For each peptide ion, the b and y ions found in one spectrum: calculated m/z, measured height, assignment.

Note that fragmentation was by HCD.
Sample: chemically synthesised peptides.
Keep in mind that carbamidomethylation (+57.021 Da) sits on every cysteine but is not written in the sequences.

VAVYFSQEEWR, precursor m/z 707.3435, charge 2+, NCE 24
171.1128; 999 "b2"
175.1190; 220 "y1"
270.1812; 842 "b3"
361.1983; 144 "y2"
433.2445; 205 "b4"
490.2408; 108 "y3"
491.2249; 101 "y7++"
572.7565; 266 "y8++"
580.3130; 159 "b5"
619.2834; 203 "y4"
622.2908; 404 "y9++"
657.8093; 114 "y10++"
667.3450; 109 "b6"
747.3420; 271 "y5"
834.3741; 822 "y6"
981.4424; 825 "y7"
1144.5059; 761 "y8"
1243.5742; 168 "y9"

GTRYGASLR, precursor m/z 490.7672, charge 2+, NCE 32
159.0764; 195 "b2"
175.1190; 931 "y1"
288.2030; 59 "y2"
315.1775; 217 "b3"
333.6821; 10 "y6++"
347.1694; 45 "b7++"
375.2350; 100 "y3"
411.7327; 86 "y7++"
446.2722; 114 "y4"
462.2565; 36 "y8++"
478.2408; 37 "b4"
503.2936; 699 "y5"
535.2623; 44 "b5"
606.2994; 162 "b6"
666.3569; 999 "y6"
693.3315; 557 "b7"
806.4155; 380 "b8"

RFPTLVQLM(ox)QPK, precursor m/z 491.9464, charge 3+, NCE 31
147.1128; 142 "y1"
201.1184; 45 "b3++"
244.1656; 144 "y2"
304.1768; 52 "b2"
316.6754; 19 "y5++"
357.7185; 39 "b6++"
372.2242; 20 "y3"
380.7047; 33 "y6++"
502.2773; 317 "b4"
519.2595; 184 "y4"
615.3613; 999 "b5"
615.8368; 118 "b10++"
632.3436; 385 "y5"
664.3632; 137 "b11++"
714.4297; 219 "b6"
760.4022; 370 "y6"
842.4883; 77 "b7"
859.4706; 83 "y7"

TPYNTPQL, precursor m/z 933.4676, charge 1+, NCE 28
199.1077; 76 "b2"
260.1605; 52 "y2"
357.2133; 972 "y3"
362.1711; 100 "b3"
458.2609; 214 "y4"
476.2140; 383 "b4"
572.3038; 38 "y5"
577.2617; 999 "b5"
674.3144; 26 "b6"
735.3672; 23 "y6"
802.3730; 81 "b7"
832.4199; 76 "y7"

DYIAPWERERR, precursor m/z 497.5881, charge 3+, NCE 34
166.1137; 16 "y2++"
175.1190; 379 "y1"
279.0975; 354 "b2"
308.6855; 49 "y4++"
331.2201; 43 "y2"
373.2068; 10 "y5++"
392.1816; 64 "b3"
460.2627; 9 "y3"
466.2465; 26 "y6++"
514.7728; 541 "y7++"
550.2914; 999 "y8++"
606.8334; 826 "y9++"
616.3638; 6 "y4"
658.8228; 3 "b10++"
688.3651; 15 "y10++"

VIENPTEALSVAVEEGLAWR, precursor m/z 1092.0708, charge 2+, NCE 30
175.1190; 118 "y1"
213.1598; 313 "b2"
342.2024; 158 "b3"
361.1983; 145 "y2"
432.2354; 170 "y3"
456.2453; 137 "b4"
602.3409; 222 "y5"
731.3835; 147 "y6"
854.4254; 143 "b8"
860.4261; 403 "y7"
864.4518; 171 "y16++"
959.4945; 350 "y8"
967.5095; 63 "b9"
1030.5316; 946 "y9"
1129.6000; 424 "y10"
1216.6321; 999 "y11"
1329.7162; 450 "y12"
1400.7533; 443 "y13"
1529.7958; 63 "y14"
1727.8962; 301 "y16"

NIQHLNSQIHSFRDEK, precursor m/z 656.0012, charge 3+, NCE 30
147.1128; 156 "y1"
228.1343; 319 "b2"
276.1554; 182 "y2"
356.1928; 124 "b3"
459.7250; 199 "y7++"
493.2518; 61 "b4"
516.2671; 103 "y8++"
580.2964; 180 "y9++"
593.3098; 119 "b10++"
623.8124; 36 "y10++"
680.8339; 266 "y11++"
694.3519; 93 "y5"
737.3759; 461 "y12++"
781.3839; 354 "y6"
805.9053; 999 "y13++"
845.9241; 280 "b14++"
869.9346; 413 "y14++"
910.4454; 57 "b15++"
918.4428; 392 "y7"
935.4694; 173 "b8"
1031.5269; 126 "y8"
1048.5535; 154 "b9"

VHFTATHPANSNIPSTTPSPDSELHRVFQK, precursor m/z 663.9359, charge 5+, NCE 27
147.1128; 58 "y1"
237.1346; 232 "b2"
243.1290; 17 "b4++"
275.1714; 18 "y2"
384.2030; 59 "b3"
422.2398; 23 "y3"
485.2507; 20 "b4"
513.9353; 202 "y13+++"
538.7672; 44 "b10++"
547.6179; 44 "y14+++"
556.2878; 19 "b5"
572.3171; 31 "y9++"
582.2833; 100 "b11++"
625.3112; 84 "b18+++"
639.3047; 776 "b12++"
642.6620; 217 "y17+++"
657.3355; 51 "b6"
678.3569; 201 "y11++"
695.8467; 467 "b13++"
721.8730; 80 "y12++"
744.3731; 24 "b14++"
770.3994; 999 "y13++"
787.8892; 23 "b15++"
794.3944; 58 "b7"
814.4683; 23 "y6"
820.9232; 176 "y14++"
838.4130; 38 "b16++"
871.4470; 118 "y15++"
888.9368; 52 "b17++"
891.4471; 28 "b8"
914.9630; 112 "y16++"
927.5523; 30 "y7"
963.4894; 360 "y17++"
965.4775; 36 "b27+++"
1277.6022; 32 "b12"
1355.7067; 27 "y11"
1390.6863; 43 "b13"

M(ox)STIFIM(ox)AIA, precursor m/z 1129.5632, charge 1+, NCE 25
235.0747; 62 "b2"
336.1224; 50 "b3"
421.2115; 198 "y4"
449.2065; 178 "b4"
534.2956; 186 "y5"
596.2748; 467 "b5"
681.3640; 269 "y6"
709.3589; 411 "b6"
794.4481; 45 "y7"
856.3943; 343 "b7"
927.4315; 999 "b8"
1040.5155; 660 "b9"